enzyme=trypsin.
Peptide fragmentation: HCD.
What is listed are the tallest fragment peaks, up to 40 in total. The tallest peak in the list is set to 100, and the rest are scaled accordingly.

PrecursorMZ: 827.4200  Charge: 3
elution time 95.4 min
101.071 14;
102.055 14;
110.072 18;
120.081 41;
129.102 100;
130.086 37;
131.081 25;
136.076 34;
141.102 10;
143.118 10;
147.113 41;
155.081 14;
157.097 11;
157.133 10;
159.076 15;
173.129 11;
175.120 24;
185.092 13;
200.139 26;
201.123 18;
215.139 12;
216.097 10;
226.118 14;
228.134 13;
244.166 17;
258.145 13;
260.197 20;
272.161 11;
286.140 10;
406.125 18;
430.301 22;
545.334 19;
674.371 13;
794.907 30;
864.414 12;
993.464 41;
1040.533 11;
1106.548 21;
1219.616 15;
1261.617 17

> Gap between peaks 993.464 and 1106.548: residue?
The separation is 113.084, consistent with leucine or isoleucine (L/I) at residue mass 113.084.

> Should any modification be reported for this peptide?
Yes - deamidation on N18.

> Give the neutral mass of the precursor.
The calculation (m/z − 1.00728) × 3 returns 2479.238 Da.

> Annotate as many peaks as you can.
102.06	immonium E
129.10	y(1)-18
130.09	y(1)-17
131.08	a(2)
136.08	immonium Y
147.11	y(1)
159.08	b(2)
173.13	internal LS-28
201.12	internal LS
244.17	a(3)
258.15	internal KE
260.20	y(2)
272.16	b(3)
286.14	internal N(deam)GI
430.30	y(4)
545.33	y(5)
674.37	y(6)
864.41	b(8)
993.46	b(9)
1040.53	y(18)^2+
1106.55	b(10)
1261.62	y(11)

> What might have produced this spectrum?
1. SALESGRYELLSEENKEN(deam)GIIK - almost certain, 99%

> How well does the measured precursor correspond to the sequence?
The mass error is -2.4 ppm, as the calculated m/z is 827.4220.

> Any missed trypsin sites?
Count: 2. Location: after R7 and K16.

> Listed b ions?
b2, b3, b8, b9 and b10.

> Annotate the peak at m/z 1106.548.
The ion observed at m/z 1106.548 is b(10). It represents the first 10 residues (SALESGRYEL), charge 1+.